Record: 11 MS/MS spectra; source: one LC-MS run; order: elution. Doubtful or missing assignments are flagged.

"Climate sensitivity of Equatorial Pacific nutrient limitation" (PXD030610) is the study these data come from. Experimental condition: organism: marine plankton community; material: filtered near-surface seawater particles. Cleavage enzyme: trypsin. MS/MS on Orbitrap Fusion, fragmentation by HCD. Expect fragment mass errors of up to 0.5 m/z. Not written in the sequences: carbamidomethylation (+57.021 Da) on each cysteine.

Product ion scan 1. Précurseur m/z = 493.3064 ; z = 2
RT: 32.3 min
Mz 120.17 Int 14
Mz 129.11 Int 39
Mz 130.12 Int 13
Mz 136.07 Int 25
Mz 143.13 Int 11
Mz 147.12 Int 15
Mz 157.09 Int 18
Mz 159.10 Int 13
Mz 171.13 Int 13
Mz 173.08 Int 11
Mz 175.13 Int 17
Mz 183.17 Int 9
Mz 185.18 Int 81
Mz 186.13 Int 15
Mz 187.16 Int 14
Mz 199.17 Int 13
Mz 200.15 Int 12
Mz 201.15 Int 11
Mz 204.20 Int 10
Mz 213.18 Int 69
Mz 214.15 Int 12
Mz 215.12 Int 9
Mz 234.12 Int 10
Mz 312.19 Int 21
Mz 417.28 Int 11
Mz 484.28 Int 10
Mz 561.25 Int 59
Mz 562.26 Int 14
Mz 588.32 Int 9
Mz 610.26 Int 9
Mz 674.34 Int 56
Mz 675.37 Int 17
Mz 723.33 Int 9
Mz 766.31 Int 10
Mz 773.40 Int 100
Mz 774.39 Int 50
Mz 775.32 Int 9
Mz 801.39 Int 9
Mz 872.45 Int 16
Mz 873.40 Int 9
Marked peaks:
147.12: y_1 +K
204.20: y_2 +G
417.28: y_5 +GGV
561.25: y_7 +GS
674.34: y_8 +L
773.40: y_9 +V
872.45: y_10 +V
213.18: b_2 +LV
312.19: b_3 +V
129.11: y_1-H2O
185.18: a_2
484.28: p-H2O^2
562.26: y_7 13C
675.37: y_8 13C
774.39: y_9 13C
873.40: y_10 13C
Candidate: LVVLGSGGVGK
Estimated confidence: outside chance, 30%
Not ruled out: IVVLGSGGVGK (outside chance, 30%); LVVIGSGGVGK (outside chance, 30%)
Leucine and isoleucine cannot be told apart here.

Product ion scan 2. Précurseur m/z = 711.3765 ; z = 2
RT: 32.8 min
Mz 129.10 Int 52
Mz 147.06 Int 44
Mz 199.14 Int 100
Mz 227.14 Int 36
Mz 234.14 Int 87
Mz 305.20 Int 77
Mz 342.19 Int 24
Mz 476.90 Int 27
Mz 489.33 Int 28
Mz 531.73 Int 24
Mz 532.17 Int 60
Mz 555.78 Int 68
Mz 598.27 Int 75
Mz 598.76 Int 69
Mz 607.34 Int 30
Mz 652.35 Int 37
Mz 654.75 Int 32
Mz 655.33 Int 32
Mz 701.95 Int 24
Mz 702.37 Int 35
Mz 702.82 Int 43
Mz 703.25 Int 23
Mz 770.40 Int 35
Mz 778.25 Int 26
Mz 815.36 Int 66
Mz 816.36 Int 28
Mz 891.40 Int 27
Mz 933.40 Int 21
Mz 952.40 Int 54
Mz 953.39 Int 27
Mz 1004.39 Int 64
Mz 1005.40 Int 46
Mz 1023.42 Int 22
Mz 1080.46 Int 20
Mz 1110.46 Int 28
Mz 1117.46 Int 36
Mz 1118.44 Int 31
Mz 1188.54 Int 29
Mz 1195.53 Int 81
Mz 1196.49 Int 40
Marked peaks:
147.06: y_1 +K
234.14: y_2 +S
305.20: y_3 +A
489.33: y_5 +AI
652.35: y_6 +Y
815.36: y_7 +Y
952.40: y_8 +H
476.90: y_8^2
1080.46: y_9 +Q
1195.53: y_10 +D
598.27: y_10^2
655.33: y_11^2 +I
227.14: b_2 +LI
342.19: b_3 +D
607.34: b_5 +QH
770.40: b_6 +Y
933.40: b_7 +Y
1004.39: b_8 +A
1117.46: b_9 +I
1188.54: b_10 +A
129.10: y_1-H2O
531.73: y_9-H2O^2
199.14: a_2
702.82: p-H2O^2
816.36: y_7 13C
953.39: y_8 13C
1005.40: b_8 13C
1118.44: b_9 13C
1196.49: y_10 13C
Candidate: LIDQHYYAIASK
Estimated confidence: secure, 99%
PTMs: none
Formula: C66H100N16O19
Monoisotopic mass: 1420.7351 Da
Cleavages seen: 11 of 11
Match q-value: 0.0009

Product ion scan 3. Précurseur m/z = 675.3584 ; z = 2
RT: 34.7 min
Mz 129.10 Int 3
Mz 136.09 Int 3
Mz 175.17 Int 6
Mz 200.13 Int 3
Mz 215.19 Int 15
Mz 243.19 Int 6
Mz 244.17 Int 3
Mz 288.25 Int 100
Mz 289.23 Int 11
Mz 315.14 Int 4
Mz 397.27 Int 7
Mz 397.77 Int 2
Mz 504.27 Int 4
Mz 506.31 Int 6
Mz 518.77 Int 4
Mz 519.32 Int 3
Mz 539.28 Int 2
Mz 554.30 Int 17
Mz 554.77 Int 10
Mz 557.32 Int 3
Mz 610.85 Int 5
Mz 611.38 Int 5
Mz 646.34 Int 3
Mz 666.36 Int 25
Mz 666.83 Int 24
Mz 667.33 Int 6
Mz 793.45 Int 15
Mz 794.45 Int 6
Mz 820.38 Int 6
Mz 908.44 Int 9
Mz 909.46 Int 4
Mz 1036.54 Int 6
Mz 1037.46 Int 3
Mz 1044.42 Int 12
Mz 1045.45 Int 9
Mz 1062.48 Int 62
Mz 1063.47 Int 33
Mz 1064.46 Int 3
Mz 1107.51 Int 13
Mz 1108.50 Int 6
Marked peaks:
175.17: y_1 +R
288.25: y_2 +L
646.34: y_5 +KTE
793.45: y_6 +F
397.27: y_6^2
908.44: y_7 +D
1036.54: y_8 +Q
518.77: y_8^2
1107.51: y_9 +A
554.30: y_9^2
610.85: y_10^2 +I
243.19: b_2 +EI
557.32: b_5 +AQD
1062.48: b_9
539.28: b_5-H2O
1044.42: b_9-H2O
215.19: a_2
666.36: p-H2O^2
794.45: y_6 13C
909.46: y_7 13C
1037.46: y_8 13C
1063.47: b_9 13C
1108.50: y_9 13C
Candidate: EIAQDFKTELR
Estimated confidence: secure, 99%
PTMs: none
Formula: C59H96N16O20
Monoisotopic mass: 1348.6987 Da
Cleavages seen: 8 of 10
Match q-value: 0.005

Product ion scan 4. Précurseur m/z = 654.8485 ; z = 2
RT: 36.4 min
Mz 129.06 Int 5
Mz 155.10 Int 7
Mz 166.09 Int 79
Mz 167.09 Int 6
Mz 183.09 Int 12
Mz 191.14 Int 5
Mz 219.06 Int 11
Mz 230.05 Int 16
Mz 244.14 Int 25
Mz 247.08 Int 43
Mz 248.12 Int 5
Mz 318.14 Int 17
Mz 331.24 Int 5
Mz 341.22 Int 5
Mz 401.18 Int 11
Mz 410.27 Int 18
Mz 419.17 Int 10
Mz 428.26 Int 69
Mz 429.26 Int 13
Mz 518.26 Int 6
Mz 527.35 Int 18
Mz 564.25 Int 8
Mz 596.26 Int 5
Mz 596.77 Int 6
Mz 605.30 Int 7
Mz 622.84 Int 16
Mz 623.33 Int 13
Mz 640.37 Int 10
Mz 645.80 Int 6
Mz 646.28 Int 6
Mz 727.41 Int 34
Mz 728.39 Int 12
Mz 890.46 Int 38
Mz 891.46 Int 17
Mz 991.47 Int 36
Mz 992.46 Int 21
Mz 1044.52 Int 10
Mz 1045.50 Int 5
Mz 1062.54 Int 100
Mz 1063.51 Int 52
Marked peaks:
244.14: y_2 +PK
331.24: y_3 +S
428.26: y_4 +P
640.37: y_6 +VI
727.41: y_7 +S
890.46: y_8 +Y
991.47: y_9 +T
605.30: y_11^2 +MS
318.14: b_3 +VMS
419.17: b_4 +T
129.06: y_1-H2O
410.27: y_4-H2O
623.33: y_6-NH3
596.26: y_11-H2O^2
401.18: b_4-H2O
564.25: b_5-H2O
645.80: p-H2O^2
429.26: y_4 13C
728.39: y_7 13C
891.46: y_8 13C
992.46: y_9 13C
Candidate: VMSTYSVIPSPK
Estimated confidence: secure, 98%
PTMs: none
Formula: C59H97N13O18S
Monoisotopic mass: 1307.6795 Da
Cleavages seen: 8 of 11
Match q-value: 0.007

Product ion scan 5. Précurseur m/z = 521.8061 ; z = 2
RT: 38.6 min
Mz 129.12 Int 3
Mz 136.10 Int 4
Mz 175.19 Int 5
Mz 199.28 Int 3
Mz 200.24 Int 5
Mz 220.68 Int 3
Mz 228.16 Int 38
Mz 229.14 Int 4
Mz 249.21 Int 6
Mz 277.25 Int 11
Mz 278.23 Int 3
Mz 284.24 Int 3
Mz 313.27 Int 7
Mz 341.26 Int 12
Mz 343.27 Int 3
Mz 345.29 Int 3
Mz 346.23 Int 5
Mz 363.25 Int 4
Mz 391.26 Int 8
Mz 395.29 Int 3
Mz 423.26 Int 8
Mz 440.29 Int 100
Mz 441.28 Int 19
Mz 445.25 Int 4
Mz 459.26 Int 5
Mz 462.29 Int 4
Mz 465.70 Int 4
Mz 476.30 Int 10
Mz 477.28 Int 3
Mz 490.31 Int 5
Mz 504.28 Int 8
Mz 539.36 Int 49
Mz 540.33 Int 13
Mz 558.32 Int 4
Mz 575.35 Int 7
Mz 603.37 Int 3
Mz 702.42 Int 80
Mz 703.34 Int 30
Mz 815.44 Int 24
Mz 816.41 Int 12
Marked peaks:
175.19: y_1 +R
343.27: y_3 +PA
440.29: y_4 +P
539.36: y_5 +V
702.42: y_6 +Y
815.44: y_7 +L
228.16: b_3 +GGL
341.26: b_4 +L
504.28: b_5 +Y
603.37: b_6 +V
423.26: y_4-NH3
200.24: a_3
313.27: a_4
476.30: a_5
575.35: a_6
136.10: Imm-Y
441.28: y_4 13C
540.33: y_5 13C
703.34: y_6 13C
816.41: y_7 13C
Candidate: GGLLYVPPAR
Estimated confidence: secure, 99%
PTMs: none
Formula: C49H79N13O12
Monoisotopic mass: 1041.5971 Da
Cleavages seen: 6 of 9
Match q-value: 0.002

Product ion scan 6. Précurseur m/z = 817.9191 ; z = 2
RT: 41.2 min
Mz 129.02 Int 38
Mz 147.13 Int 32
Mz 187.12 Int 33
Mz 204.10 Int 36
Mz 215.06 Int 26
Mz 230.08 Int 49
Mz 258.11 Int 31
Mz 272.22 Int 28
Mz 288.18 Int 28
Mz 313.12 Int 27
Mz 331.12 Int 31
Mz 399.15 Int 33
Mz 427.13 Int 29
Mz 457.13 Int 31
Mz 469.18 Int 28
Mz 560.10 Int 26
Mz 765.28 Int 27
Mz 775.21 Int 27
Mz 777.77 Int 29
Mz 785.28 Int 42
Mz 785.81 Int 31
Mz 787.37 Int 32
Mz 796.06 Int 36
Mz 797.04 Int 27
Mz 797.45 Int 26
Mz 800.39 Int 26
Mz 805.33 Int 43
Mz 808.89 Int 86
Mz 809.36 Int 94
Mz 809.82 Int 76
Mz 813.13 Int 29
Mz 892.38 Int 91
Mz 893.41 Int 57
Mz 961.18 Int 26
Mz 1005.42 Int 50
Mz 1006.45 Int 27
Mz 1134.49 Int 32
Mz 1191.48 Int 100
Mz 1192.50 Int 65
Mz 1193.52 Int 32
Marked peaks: none made
Candidate: unassigned

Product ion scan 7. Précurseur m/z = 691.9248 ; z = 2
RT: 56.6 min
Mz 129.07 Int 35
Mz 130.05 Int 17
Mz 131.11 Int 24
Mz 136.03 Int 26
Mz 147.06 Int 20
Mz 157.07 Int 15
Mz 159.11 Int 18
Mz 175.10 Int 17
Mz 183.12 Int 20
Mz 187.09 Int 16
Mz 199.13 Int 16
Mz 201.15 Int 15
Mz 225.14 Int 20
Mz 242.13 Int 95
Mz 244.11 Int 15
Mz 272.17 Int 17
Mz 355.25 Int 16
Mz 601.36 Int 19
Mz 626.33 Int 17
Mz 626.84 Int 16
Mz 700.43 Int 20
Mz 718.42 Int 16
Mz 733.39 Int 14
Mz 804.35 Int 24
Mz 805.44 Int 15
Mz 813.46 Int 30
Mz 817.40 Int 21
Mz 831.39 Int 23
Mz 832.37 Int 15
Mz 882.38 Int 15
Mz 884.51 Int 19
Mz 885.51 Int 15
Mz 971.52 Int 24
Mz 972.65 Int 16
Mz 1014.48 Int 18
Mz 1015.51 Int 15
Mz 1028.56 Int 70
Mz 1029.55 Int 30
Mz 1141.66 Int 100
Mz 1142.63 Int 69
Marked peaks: none made
Candidate: no peptide assigned

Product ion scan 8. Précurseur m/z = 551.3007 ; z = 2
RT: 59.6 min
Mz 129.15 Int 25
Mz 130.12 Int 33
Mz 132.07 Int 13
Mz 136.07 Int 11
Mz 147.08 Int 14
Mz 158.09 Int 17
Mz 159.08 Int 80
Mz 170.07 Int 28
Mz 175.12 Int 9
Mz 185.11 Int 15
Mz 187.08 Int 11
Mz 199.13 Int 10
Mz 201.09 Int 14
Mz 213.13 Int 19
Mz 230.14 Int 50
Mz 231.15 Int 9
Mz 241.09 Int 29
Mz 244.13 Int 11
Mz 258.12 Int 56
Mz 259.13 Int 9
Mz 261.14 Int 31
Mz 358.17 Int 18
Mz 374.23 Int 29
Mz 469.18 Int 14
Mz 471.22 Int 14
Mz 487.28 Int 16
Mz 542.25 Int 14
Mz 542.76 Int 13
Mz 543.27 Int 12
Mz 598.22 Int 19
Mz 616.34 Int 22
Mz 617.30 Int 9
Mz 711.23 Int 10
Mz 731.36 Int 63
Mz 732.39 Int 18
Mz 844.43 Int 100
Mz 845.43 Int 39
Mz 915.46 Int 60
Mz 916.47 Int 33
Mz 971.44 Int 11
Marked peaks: none made
Candidate: unassigned

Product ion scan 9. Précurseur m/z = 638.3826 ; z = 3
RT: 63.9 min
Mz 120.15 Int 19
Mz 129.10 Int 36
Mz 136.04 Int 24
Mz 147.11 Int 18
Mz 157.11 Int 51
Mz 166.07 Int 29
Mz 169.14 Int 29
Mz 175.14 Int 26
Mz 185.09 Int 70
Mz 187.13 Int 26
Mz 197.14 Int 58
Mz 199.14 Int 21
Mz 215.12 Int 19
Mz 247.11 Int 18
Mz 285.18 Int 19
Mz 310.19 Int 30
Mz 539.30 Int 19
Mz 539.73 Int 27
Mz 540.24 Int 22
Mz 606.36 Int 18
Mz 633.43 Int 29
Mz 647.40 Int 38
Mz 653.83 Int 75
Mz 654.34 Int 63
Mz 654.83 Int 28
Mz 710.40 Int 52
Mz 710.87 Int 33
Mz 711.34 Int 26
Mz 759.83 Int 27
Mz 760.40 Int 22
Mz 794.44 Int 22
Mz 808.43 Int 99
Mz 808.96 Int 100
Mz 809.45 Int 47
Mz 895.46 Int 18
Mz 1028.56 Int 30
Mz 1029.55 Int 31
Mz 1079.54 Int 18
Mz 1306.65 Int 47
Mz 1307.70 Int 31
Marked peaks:
175.14: y_1 +R
647.40: y_5
794.44: y_6 +F
895.46: y_7 +T
1306.65: y_11
653.83: y_11^2
710.40: y_12^2 +L
759.83: y_13^2 +V
808.96: y_14^2 +P
539.73: y_14^3
185.09: b_2 +AI
157.11: a_2 or y_1-H2O
120.15: Imm-F
136.04: Imm-Y
1307.70: y_11 13C
Candidate: AIIPVLPGKETFPYVLR
Estimated confidence: secure, 99%
PTMs: none
Formula: C93H149N21O22
Monoisotopic mass: 1912.1186 Da
Cleavages seen: 9 of 16
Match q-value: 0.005

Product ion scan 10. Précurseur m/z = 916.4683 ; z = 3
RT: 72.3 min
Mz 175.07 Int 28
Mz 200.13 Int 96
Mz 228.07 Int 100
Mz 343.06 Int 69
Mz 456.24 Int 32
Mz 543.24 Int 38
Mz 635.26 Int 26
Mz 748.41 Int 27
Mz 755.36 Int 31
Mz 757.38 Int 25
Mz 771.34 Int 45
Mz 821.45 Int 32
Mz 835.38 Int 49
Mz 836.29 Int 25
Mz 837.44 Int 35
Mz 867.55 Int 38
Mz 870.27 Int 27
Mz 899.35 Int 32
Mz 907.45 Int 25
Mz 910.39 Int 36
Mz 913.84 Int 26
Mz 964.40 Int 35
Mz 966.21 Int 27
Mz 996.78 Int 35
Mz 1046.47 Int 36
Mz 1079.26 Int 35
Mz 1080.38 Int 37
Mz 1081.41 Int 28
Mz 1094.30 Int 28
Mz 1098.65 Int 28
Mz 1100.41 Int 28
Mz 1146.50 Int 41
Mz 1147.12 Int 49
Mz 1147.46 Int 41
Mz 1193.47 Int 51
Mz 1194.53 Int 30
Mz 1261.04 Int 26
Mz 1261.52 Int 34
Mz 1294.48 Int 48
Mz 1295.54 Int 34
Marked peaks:
175.07: y_1 +R
635.26: y_5
748.41: y_6 +I
835.38: y_7 +S
964.40: y_8 +E
1079.26: y_9 +D
1193.47: y_10 +N
1294.48: y_11 +T
996.78: y_17^2
1046.47: y_18^2 +V
1146.50: y_20^2 +SI
1261.04: y_22^2 +DL
228.07: b_2 +NL
343.06: b_3 +D
456.24: b_4 +L
543.24: b_5 +S
755.36: b_7 +IV
870.27: b_8 +D
200.13: a_2
1094.30: y_19-H2O^2 or y_19-NH3^2
910.39: p-H2O^3
836.29: y_7 13C
1194.53: y_10 13C
1295.54: y_11 13C
Candidate: NLDLSIVDKVEQVTNDESIEM(+15.99)ALR
Estimated confidence: secure, 99%
PTMs: oxidation on M21
Formula: C115H195N31O44S
Monoisotopic mass: 2746.3695 Da
Cleavages seen: 15 of 23
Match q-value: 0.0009

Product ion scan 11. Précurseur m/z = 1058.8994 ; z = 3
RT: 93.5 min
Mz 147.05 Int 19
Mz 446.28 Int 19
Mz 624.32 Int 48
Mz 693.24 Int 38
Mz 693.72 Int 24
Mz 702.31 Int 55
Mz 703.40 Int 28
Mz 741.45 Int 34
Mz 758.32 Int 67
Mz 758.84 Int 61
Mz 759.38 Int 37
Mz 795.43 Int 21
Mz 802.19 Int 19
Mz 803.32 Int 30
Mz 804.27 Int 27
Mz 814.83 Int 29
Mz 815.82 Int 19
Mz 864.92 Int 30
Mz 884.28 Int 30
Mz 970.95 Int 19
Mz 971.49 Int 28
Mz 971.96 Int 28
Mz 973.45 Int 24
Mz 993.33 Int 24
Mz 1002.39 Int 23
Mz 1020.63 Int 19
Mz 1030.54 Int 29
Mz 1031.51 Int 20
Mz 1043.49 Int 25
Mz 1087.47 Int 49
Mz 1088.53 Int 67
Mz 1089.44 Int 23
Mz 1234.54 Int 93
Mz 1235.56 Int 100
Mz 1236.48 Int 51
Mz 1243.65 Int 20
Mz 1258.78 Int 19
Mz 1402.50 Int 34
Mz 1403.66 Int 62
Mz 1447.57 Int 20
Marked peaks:
147.05: y_1 +K
446.28: y_4 +DAI
702.31: y_7 +GQA
803.32: y_8 +T
973.45: y_10 +GL
1030.54: y_11 +G
1087.47: y_12 +G
1234.54: y_13 +F
1447.57: y_15 +NV
624.32: b_6
1402.50: b_13
758.32: b_14^2 +I
814.83: b_15^2 +L
864.92: b_16^2 +V
971.49: b_18^2 +NV
703.40: y_7 13C
1031.51: y_11 13C
Candidate: APLQTLGLENSYDILVNVFGGGLTGQADAIK
Estimated confidence: probable, 90%
PTMs: none
Formula: C142H228N36O46
Monoisotopic mass: 3173.6608 Da
Cleavages seen: 13 of 30
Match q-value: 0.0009